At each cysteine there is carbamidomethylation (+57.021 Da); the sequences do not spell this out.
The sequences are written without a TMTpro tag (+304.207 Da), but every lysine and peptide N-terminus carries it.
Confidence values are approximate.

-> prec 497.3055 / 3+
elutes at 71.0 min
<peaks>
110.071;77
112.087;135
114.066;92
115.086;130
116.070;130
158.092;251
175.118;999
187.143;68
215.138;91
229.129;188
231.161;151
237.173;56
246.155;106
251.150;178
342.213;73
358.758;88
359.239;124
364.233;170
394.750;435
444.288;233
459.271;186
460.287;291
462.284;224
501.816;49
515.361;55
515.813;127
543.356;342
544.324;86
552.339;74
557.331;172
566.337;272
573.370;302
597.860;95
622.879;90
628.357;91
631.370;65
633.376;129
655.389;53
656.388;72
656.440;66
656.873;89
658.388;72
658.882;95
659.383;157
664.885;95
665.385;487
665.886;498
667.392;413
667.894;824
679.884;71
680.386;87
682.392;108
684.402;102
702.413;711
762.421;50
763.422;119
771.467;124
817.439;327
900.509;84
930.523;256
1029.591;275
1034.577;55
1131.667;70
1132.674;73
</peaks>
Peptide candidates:
* RVLDELTLAR [0.99]
PTMs: only the fixed ones
Theoretical neutral mass: 1488.8949 Da
Explained intensity: 55%
Backbone bonds with an ion: 9 of 9
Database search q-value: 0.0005
Observed mass: 1488.895 Da
Residues the ladder does not order: none
Fragment matches:
y(1)	175.118
y(2)	246.155
y(3)	359.239
y(4)	460.287
y(5)	573.370
y(6)	702.413
y(7)	817.439
y(8)	930.523
y(9)	1029.591
b(1)++	231.161
b(4)++	394.750
b(5)++	459.271
b(6)++	515.813
b(7)	1131.667
b(7)++	566.337
b(8)++	622.879
y(1)-NH3	158.092
y(2)-NH3	229.129
y(3)-NH3	342.213
y(6)-H2O	684.402
b(2)-NH3	543.356
b(3)-NH3	656.440
b(4)-NH3	771.467
b(5)-NH3	900.509
b(7)-H2O++	557.331
LT-CO internal	187.143
LT internal	215.138
imm R-NH3	112.087
b(7) M+1	1132.674

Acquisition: Organism: Homo sapiens. Enzymatic digestion was performed using trypsin. Note that the data were acquired on Orbitrap Exploris 480 with HCD fragmentation.